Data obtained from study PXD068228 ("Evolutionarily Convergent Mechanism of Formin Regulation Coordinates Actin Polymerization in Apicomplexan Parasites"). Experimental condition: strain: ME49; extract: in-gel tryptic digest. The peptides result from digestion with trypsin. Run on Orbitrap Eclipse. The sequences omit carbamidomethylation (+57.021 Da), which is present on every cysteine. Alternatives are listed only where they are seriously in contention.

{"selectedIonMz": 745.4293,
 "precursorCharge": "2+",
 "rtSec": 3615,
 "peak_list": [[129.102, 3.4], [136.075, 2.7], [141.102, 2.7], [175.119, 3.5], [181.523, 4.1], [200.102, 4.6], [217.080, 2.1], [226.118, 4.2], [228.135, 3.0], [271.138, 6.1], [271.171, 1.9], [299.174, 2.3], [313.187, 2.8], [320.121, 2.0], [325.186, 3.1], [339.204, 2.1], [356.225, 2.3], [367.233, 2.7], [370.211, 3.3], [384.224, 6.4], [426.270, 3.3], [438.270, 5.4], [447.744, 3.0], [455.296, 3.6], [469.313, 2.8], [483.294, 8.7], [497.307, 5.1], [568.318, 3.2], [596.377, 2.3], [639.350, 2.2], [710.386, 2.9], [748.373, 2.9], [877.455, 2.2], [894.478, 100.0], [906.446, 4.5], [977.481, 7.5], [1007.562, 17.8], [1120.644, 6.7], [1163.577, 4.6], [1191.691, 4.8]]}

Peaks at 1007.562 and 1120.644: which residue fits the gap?
The spacing comes out at 113.082. That corresponds to leucine or isoleucine (L/I), residue mass 113.084.

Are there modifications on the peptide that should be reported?
No reportable modification.

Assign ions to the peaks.
y1: 175.119
y6: 568.318
y7: 639.350
y8: 710.386
y10: 894.478
y10++: 447.744
y11: 1007.562
y12: 1120.644
y13: 1191.691
b3: 228.135
b4: 299.174
b5: 370.211
b6: 483.294
b7: 596.377
y10-NH3: 877.455
a6: 455.296
internal AGA: 200.102
internal PAG: 226.118
internal AGAA: 271.138
internal GAAL: 313.187

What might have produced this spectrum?
VAGAALLPSAAPAGPAR (firm, 99%)

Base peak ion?
Peak at m/z 894.478, assigned y10: the last 10 residues (PSAAPAGPAR), charge 1+.